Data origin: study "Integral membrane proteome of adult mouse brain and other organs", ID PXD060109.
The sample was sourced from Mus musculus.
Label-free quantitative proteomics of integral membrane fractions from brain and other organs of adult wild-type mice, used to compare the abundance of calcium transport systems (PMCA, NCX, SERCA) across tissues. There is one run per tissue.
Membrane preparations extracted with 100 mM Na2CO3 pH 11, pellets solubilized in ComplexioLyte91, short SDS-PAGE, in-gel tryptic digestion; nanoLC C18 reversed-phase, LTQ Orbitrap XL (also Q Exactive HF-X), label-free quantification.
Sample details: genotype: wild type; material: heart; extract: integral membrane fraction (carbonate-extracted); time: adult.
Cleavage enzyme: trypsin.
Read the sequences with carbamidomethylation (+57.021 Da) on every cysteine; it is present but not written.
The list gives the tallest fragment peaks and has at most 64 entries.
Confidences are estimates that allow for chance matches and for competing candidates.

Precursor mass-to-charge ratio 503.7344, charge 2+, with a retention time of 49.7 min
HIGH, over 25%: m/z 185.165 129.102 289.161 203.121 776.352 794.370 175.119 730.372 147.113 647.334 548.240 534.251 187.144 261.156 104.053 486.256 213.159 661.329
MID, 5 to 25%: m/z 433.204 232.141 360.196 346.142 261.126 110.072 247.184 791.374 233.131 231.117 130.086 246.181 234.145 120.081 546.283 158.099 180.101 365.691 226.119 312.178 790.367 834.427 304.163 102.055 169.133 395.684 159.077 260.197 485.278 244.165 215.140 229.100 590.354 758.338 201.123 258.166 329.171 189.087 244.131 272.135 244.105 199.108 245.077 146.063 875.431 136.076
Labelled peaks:
175.119 → y1
232.141 → y2
548.240 → y6
661.329 → y7
776.352 → y8
875.431 → y9
231.117 → b2
346.142 → b3
758.338 → y8-H2O
203.121 → a2
104.053 → immonium M
Call: MVDLGSGDGR [0.98]
Modifications: none
Share of listed intensity explained: 24%
Bonds covered: 6 of 9
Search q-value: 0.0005
Protein: Adenine nucleotide translocase lysine N-methyltransferase (Antkmt, Q501J2)
Species: Mus musculus
Residues the ladder does not order: G5-D8